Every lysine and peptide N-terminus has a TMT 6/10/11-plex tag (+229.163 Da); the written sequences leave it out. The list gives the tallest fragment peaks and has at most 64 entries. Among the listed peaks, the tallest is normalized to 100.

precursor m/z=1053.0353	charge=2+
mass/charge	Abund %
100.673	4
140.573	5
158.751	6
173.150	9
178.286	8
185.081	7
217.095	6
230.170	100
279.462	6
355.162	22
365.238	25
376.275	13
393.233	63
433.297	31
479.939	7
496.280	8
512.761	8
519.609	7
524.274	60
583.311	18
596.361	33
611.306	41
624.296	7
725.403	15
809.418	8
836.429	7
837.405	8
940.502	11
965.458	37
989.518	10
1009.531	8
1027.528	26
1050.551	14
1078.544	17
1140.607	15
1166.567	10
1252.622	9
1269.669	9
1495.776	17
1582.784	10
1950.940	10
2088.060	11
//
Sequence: YMSPEQISSQEYGK
How sure: 99%
Chemical formula: C87[13C]8H147N19[15N]2O30S
Calculated monoisotopic mass: 2104.0553 Da
Precursor error: +0.4 ppm
Explained intensity: 75%
Backbone bonds with an ion: 11 of 13
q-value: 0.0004
Neutral mass: 2104.056 Da
Annotation:
m/z 230.170: whole tag
m/z 355.162: int(PEQ)
m/z 365.238: a1
m/z 376.275: y1
m/z 393.233: b1
m/z 433.297: y2
m/z 496.280: a2
m/z 524.274: b2
m/z 583.311: a3
m/z 596.361: y3
m/z 611.306: b3
m/z 725.403: y4
m/z 836.429: y5-NH3
m/z 837.405: b5
m/z 940.502: y6
m/z 965.458: b6
m/z 1027.528: y7
m/z 1050.551: a7
m/z 1078.544: b7
m/z 1140.607: y8

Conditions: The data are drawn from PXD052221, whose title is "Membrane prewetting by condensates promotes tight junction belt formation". The biological material was derived from Canis lupus familiaris. Recorded for this sample: strain: MDCK-II. The digest was prepared with trypsin. The mass spectrometer used for acquisition was Orbitrap Fusion Lumos.